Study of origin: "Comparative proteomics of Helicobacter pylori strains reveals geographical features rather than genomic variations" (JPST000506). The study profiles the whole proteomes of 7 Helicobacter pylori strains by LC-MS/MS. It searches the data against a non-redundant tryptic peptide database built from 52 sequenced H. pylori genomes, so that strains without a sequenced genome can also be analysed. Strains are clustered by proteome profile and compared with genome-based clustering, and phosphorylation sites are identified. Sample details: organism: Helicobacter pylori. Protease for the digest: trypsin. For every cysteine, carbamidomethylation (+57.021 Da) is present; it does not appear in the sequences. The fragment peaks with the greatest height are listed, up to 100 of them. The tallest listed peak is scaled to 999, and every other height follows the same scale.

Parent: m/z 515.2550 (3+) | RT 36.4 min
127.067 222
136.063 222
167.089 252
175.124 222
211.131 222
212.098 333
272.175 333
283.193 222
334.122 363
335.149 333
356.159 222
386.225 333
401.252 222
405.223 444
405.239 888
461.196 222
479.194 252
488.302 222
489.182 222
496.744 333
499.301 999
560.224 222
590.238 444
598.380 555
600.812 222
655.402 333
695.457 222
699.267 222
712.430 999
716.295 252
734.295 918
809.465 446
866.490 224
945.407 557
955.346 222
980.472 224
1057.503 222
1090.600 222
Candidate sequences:
  M(ox)WEQSGPGGVINPR [0.75]
  M(ox)WQQSGPGGVINPR with an M+1 precursor [0.10]
  something else [0.15]
Different peptides fit this precursor.
Peak annotations (best match): y4 499.301; y8(2+) 405.239; y5 598.380; y8 809.465; b2 334.122; y2 272.175; y6 655.402; y9 866.490